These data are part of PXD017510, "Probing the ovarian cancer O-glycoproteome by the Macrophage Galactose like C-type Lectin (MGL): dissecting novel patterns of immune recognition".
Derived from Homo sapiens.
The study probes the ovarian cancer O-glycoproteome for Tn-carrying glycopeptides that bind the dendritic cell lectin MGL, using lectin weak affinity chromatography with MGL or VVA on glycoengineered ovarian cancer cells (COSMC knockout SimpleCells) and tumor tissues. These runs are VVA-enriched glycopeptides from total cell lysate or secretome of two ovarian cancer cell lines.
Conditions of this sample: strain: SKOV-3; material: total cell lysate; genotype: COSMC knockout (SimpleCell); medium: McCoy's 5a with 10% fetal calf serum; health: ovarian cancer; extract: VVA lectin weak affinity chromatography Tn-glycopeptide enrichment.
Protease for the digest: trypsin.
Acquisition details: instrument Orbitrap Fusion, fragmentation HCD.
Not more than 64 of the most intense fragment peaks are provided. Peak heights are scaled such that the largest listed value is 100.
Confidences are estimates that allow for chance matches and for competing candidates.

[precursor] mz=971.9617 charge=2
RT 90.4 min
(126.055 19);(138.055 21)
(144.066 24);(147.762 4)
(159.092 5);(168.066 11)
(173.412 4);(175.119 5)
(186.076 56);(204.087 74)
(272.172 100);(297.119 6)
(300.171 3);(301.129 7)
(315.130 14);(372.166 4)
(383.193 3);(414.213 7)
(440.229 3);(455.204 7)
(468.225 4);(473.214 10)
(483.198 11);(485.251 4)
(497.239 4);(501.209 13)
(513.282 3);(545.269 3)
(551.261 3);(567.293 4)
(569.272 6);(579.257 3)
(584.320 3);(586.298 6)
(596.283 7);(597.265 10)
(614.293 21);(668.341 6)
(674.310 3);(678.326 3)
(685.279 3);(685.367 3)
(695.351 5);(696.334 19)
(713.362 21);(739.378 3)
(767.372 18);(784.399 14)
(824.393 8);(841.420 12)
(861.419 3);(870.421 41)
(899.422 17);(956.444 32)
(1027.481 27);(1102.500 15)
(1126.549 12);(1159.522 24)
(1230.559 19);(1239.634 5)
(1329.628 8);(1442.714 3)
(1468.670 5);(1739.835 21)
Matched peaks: -
Candidate peptides: no reliable match